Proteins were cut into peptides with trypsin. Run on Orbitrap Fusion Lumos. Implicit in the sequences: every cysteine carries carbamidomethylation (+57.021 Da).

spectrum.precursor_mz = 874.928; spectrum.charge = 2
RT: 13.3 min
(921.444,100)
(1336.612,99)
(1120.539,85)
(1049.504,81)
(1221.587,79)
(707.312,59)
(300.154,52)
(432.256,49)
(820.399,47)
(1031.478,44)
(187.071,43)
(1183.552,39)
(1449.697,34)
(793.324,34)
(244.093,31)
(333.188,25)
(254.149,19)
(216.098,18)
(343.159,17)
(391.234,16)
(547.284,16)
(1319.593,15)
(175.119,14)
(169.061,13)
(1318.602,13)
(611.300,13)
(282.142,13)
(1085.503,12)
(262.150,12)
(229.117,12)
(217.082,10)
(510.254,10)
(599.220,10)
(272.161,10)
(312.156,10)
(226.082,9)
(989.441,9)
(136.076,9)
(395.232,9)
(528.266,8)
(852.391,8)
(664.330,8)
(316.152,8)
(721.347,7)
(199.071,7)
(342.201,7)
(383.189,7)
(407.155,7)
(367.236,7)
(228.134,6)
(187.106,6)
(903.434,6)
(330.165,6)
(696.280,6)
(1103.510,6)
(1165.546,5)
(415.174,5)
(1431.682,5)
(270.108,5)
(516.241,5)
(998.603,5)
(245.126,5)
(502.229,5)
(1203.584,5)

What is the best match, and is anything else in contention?
EGILDTAQTICDVASR, probability 0.99

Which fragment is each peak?
- 169.06: b2-H2O+
- 175.12: y1+
- 187.07: b2+
- 199.07: DT-H2O internal
- 217.08: DT internal
- 229.12: LD internal
- 245.13: y2-NH3+
- 262.15: y2+
- 272.16: a3+
- 282.14: b3-H2O+
- 300.15: b3+
- 312.16: LDT-H2O internal
- 330.17: LDT internal
- 333.19: y3+
- 342.20: ILD internal
- 395.23: b4-H2O+
- 432.26: y4+
- 510.25: b5-H2O+
- 528.27: b5+
- 547.28: y5+
- 611.30: y11++
- 707.31: y6+
- 820.40: y7+
- 903.43: y8-H2O+
- 921.44: y8+
- 1049.50: y9+
- 1103.51: y10-NH3+
- 1120.54: y10+
- 1203.58: y11-H2O+
- 1221.59: y11+
- 1318.60: y12-H2O+
- 1319.59: y12-NH3+
- 1336.61: y12+
- 1431.68: y13-H2O+
- 1449.70: y13+

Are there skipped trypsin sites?
Missed cleavages: none.